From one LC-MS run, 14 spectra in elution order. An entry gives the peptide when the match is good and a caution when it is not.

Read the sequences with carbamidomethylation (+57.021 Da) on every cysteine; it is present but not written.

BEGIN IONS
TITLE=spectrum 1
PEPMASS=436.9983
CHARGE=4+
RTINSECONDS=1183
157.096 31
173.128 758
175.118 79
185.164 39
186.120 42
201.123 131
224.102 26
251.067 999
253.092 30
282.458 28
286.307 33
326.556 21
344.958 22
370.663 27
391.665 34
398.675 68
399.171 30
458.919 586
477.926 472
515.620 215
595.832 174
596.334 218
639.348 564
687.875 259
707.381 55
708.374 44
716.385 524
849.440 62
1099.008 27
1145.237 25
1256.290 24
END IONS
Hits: {"TVLGPSGKRPAYITER": 0.90}
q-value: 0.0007
Annotation:
m/z 173.128: a2
m/z 458.919: y12+++
m/z 639.348: y11++
m/z 716.385: y13++
m/z 477.926: y13+++
m/z 687.875: y12++
m/z 596.334: y10++ 13C
m/z 515.620: y14+++
m/z 595.832: y10++
m/z 201.123: b2
m/z 175.118: y1
m/z 849.440: y7
m/z 707.381: y13-H2O++

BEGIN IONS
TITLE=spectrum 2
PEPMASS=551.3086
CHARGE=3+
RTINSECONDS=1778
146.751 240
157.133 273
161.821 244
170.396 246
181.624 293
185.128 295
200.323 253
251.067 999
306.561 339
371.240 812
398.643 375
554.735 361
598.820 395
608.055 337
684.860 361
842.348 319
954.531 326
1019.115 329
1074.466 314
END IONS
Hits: {"ALVTAGGTREPLDPVR": 0.90}
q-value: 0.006
Annotation:
m/z 371.240: y3
m/z 598.820: y11++
m/z 684.860: y13++
m/z 185.128: b2
m/z 157.133: a2

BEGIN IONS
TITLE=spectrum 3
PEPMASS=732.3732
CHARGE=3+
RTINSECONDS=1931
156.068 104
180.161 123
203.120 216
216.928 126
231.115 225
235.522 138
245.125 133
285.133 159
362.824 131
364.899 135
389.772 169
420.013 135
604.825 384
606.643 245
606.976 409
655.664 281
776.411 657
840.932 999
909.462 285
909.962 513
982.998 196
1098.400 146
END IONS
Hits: {"MVFHEITEPAIRNAAENPR": 0.90}
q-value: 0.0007
Annotation:
m/z 840.932: b15++
m/z 776.411: y14++
m/z 909.962: y16++ 13C
m/z 606.976: y16+++ 13C
m/z 604.825: y11++
m/z 909.462: y16++
m/z 655.664: y17+++
m/z 606.643: y16+++
m/z 231.115: b2
m/z 203.120: a2
m/z 982.998: y17++
m/z 285.133: y5-NH3++

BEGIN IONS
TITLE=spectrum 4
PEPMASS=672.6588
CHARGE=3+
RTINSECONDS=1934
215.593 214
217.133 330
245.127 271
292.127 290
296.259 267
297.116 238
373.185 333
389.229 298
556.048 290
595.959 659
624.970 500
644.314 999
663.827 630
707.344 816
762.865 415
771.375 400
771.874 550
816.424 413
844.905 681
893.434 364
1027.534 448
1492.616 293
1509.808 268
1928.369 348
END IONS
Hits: {"[Acetyl]-TSPFQSGQNPGKTPGSPMR": 0.90}
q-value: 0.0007
Annotation:
m/z 644.314: y6
m/z 707.344: y14++
m/z 844.905: y16++
m/z 595.959: y17+++
m/z 663.827: y13++
m/z 771.874: y15++ 13C
m/z 624.970: y18+++
m/z 1027.534: y10
m/z 762.865: y15-NH3++
m/z 771.375: y15++
m/z 893.434: y17++
m/z 373.185: y7++
m/z 217.133: internal PF-CO
m/z 245.127: internal PF

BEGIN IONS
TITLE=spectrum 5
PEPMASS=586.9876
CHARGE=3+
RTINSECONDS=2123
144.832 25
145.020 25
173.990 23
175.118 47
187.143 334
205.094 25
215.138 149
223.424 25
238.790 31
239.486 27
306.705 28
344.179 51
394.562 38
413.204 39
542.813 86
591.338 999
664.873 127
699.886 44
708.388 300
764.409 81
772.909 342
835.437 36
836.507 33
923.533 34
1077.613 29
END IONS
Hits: {"TLESFPSGSPAIRGAIR": 0.90}
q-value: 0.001
Annotation:
m/z 591.338: y12++
m/z 772.909: y15++
m/z 187.143: a2
m/z 708.388: y14++
m/z 215.138: b2
m/z 664.873: y13++
m/z 542.813: y11++
m/z 344.179: b3
m/z 175.118: y1
m/z 413.204: b4-H2O
m/z 923.533: y9-NH3
m/z 836.507: y8-NH3

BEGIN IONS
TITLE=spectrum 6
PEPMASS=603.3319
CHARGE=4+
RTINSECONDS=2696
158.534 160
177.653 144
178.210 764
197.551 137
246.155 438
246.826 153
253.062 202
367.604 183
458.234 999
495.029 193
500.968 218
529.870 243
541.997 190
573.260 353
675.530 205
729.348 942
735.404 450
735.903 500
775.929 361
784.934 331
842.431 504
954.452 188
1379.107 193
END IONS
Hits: {"ARTNVKGLDVSGLTGVIGVDPDAR": 0.90}
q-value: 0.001
Annotation:
m/z 458.234: y4
m/z 729.348: y7
m/z 842.431: y8
m/z 735.903: b15++ 13C
m/z 735.404: b15++
m/z 246.155: y2
m/z 775.929: b16-H2O++
m/z 573.260: y5
m/z 784.934: b16++

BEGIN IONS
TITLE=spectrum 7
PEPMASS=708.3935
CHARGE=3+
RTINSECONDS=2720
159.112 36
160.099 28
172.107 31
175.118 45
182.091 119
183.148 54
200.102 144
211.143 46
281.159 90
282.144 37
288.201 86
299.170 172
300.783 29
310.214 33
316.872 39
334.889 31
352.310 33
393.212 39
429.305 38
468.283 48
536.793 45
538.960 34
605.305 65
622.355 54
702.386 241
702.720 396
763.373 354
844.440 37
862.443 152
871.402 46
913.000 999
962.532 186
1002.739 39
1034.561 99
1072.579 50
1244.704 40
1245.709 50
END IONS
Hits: {"QAVPLVRSEAPLVGTGMELR": 0.90}
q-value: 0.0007
Annotation:
m/z 913.000: y17++
m/z 702.720: prec-NH3+++
m/z 763.373: y7
m/z 702.386: prec-H2O+++
m/z 962.532: y18++
m/z 299.170: b3
m/z 862.443: y8
m/z 200.102: b2
m/z 182.091: b2-H2O
m/z 1034.561: b10-NH3
m/z 281.159: b3-H2O
m/z 288.201: y2
m/z 605.305: y5
m/z 183.148: internal PL-CO
m/z 622.355: b12-H2O++
m/z 1072.579: y10
m/z 1245.709: b12-NH3 13C
m/z 468.283: internal PLVGT
m/z 211.143: internal PL
m/z 536.793: y10++
m/z 175.118: y1
m/z 1244.704: b12-NH3
m/z 282.144: b3-NH3
m/z 310.214: internal VPL
m/z 172.107: a2

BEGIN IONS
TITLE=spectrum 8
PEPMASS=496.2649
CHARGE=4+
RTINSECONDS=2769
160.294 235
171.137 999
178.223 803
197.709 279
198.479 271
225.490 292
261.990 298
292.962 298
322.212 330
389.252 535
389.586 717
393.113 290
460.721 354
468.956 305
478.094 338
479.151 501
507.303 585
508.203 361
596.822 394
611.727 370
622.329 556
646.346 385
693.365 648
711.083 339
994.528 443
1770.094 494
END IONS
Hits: {"NGIDYKVADLSLADFGRK": 0.90}
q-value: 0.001
Annotation:
m/z 693.365: y6
m/z 507.303: y4
m/z 622.329: y5
m/z 596.822: y11++
m/z 646.346: y12++

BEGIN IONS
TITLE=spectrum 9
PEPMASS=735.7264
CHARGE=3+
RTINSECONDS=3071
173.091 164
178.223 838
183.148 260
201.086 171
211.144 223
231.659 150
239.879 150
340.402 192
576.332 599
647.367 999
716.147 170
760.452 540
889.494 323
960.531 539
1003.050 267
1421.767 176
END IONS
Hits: {"EAPLTVDKEYVAELAVTASAK": 0.90}
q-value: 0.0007
Annotation:
m/z 647.367: y7
m/z 576.332: y6
m/z 760.452: y8
m/z 960.531: y10
m/z 889.494: y9
m/z 1003.050: y19++
m/z 183.148: internal PL-CO
m/z 211.144: internal PL
m/z 201.086: b2
m/z 173.091: a2

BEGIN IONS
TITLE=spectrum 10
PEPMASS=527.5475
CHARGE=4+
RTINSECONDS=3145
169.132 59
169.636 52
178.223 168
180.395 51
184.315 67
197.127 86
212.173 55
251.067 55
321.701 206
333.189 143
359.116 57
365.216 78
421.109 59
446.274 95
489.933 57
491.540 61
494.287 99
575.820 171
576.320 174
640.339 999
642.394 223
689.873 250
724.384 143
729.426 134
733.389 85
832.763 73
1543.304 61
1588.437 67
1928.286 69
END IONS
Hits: {"RILDRLYGYEVSPVLWK": 0.90}
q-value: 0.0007
Annotation:
m/z 640.339: b10++
m/z 689.873: b11++
m/z 642.394: y5
m/z 321.701: y5++
m/z 576.320: b9++ 13C
m/z 575.820: b9++
m/z 333.189: y2
m/z 724.384: b12-H2O++
m/z 729.426: y6
m/z 494.287: b8++
m/z 446.274: y3
m/z 197.127: internal PV
m/z 733.389: b12++
m/z 365.216: y6++
m/z 169.132: internal PV-CO

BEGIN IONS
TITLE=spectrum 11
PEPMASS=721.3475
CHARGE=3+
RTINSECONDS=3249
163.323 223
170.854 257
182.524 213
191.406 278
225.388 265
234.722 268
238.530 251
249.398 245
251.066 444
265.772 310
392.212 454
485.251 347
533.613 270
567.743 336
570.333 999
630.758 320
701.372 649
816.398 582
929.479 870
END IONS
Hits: {"SYGDNAQNGGGLVIDMPALNR": 0.60, "other": 0.40}
Annotation:
m/z 570.333: y5
m/z 929.479: y8
m/z 701.372: y6
m/z 816.398: y7

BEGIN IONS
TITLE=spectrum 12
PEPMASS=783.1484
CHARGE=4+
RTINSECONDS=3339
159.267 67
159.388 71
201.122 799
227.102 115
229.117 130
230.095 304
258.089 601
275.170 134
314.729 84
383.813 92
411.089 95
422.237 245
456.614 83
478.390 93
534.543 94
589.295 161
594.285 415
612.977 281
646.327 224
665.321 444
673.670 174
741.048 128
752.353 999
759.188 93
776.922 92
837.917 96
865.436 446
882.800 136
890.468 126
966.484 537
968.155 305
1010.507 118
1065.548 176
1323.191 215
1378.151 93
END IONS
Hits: {"DIPCPECNGTRLKPEILAVTLSAGDFGAK": 0.90}
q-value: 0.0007
Annotation:
m/z 752.353: y8
m/z 201.122: a2
m/z 258.089: internal PC
m/z 966.484: y10
m/z 865.436: y9
m/z 665.321: y7
m/z 594.285: y6
m/z 230.095: internal PC-CO
m/z 422.237: y4
m/z 1065.548: y11
m/z 275.170: y3
m/z 229.117: b2
m/z 227.102: internal PE

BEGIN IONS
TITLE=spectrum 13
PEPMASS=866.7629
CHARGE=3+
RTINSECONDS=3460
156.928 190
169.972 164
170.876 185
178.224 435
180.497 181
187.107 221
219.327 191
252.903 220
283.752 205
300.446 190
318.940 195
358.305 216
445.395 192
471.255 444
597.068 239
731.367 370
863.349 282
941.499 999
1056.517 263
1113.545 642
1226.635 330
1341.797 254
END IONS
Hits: {"DVDYIEAHGTGTILGDPIEADALGR": 0.60, "other": 0.40}
Annotation:
m/z 941.499: y9
m/z 1113.545: y11
m/z 471.255: y9++
m/z 731.367: y7
m/z 1226.635: y12
m/z 1056.517: y10
m/z 187.107: a2

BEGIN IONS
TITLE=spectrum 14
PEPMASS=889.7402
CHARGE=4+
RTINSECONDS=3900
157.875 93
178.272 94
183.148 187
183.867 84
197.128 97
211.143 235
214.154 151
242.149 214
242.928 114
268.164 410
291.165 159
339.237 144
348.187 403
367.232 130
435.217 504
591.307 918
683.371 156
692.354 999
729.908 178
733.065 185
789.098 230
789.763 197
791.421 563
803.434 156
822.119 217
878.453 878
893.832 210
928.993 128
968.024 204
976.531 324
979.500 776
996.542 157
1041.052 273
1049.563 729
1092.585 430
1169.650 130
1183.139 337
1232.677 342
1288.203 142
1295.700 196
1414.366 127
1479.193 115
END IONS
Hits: {"QITVVGARENNLKEIDVAFPLGVLTSVTGVSGSGK": 0.90}
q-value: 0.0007
Annotation:
m/z 692.354: y8
m/z 591.307: y7
m/z 878.453: y10
m/z 979.500: y11
m/z 1049.563: b19++
m/z 791.421: y9
m/z 435.217: y5
m/z 1092.585: y12
m/z 268.164: internal PLG
m/z 348.187: y4
m/z 1232.677: b23++
m/z 1183.139: b22++
m/z 1041.052: b19-NH3++
m/z 211.143: internal PL
m/z 789.098: b22+++
m/z 822.119: b23+++
m/z 242.149: b2
m/z 1295.700: b12
m/z 183.148: internal PL-CO
m/z 729.908: y16++
m/z 291.165: y3
m/z 803.434: y17++
m/z 214.154: a2
m/z 367.232: internal PLGV

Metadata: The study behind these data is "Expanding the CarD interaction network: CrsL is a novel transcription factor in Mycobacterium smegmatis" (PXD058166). The origin of the sample is Mycolicibacterium smegmatis. Anti-FLAG M2 resin immunoprecipitation from lysates, elution with 3x FLAG peptide, tryptic digestion; nanoLC on Acclaim PepMap100 50 cm column coupled to Orbitrap Fusion Lumos, label-free. Cleavage enzyme: trypsin. Recorded with HCD fragmentation (instrument: Orbitrap Fusion Lumos).